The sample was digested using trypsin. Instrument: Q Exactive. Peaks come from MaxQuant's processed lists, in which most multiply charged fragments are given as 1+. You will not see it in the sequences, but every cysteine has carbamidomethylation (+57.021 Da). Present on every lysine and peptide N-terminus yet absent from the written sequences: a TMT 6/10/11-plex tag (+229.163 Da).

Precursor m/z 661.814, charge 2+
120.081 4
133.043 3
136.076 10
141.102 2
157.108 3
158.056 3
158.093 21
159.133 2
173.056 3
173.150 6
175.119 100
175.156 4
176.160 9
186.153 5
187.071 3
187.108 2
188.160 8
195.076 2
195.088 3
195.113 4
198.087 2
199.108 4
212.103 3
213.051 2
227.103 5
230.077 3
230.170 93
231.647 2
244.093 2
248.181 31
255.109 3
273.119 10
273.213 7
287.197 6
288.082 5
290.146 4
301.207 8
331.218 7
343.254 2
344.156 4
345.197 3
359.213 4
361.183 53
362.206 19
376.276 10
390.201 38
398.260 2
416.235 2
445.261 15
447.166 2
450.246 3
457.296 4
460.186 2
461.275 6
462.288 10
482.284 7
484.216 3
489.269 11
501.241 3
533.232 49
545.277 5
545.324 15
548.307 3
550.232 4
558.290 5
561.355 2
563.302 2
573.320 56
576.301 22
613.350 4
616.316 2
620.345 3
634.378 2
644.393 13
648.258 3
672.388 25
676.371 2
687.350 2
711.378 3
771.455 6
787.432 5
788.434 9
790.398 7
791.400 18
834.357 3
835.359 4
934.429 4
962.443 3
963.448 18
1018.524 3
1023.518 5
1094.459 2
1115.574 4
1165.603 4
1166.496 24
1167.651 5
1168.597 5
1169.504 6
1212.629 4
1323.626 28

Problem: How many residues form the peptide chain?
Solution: Number of residues: 10.

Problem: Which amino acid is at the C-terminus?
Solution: R, arginine.

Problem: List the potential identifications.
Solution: {"CVSVDGDADR": "99%"}

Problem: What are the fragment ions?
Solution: y1 at 175.119, intact tag at 230.170, y3 at 361.183, y5 at 533.232, b1 at 390.201, b3 at 576.301, y1-NH3 at 158.093, a1 at 362.206, b2 at 489.269, y2-NH3 at 273.119, b5 at 790.398, a2 at 461.275, b3-H2O at 558.290, internal DGD at 288.082, y2 at 290.146, y3-NH3 at 344.156, y8 13C at 835.359, a3 at 548.307, y1-H2O at 157.108, y8 at 834.357, Imm-C(cam) at 133.043, y6 at 648.258, b7 at 962.443, internal GDA at 244.093

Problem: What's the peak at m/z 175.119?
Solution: m/z 175.119 is y1: the last residue (R), charge 1+.

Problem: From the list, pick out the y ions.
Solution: y1, y2, y3, y5, y6 and y8.